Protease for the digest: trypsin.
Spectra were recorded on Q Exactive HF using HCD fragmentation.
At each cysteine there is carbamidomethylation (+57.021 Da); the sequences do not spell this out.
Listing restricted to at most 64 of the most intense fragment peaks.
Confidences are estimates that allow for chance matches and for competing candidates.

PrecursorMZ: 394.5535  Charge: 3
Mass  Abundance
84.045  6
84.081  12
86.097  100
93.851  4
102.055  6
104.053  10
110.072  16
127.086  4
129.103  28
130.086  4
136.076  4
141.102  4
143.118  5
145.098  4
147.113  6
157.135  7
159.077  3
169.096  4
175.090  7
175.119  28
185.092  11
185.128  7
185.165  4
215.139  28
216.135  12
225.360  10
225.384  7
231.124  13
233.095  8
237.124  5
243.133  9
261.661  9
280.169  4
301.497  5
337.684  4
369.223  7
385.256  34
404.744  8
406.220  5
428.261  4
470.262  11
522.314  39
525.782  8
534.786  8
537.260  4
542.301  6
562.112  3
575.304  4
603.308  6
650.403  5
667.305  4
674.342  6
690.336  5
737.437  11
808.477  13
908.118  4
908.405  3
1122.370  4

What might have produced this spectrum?
IEMASKHPIR
Certainty: 99%

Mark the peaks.
- 86.10: imm L/I
- 522.31: y4+
- 385.26: y3+
- 175.12: y1+
- 215.14: a2+
- 110.07: imm H
- 808.48: y7+
- 216.14: int(SK)
- 84.08: imm K-NH3
- 737.44: y6+
- 470.26: y8++
- 104.05: imm M
- 261.66: y4++
- 243.13: b2+
- 534.79: y9++
- 404.74: y7++
- 525.78: y9-H2O++
- 369.22: y6++
- 84.05: imm E-H2O
- 102.06: imm E
- 650.40: y5+
- 159.08: int(AS)

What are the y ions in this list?
y1, y3, y4, y5, y6, y7, y8 and y9.

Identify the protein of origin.
NAD-dependent malic enzyme (OGH68_13455, A0ABY6I8T8), residues 96 to 105.

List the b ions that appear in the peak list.
b2.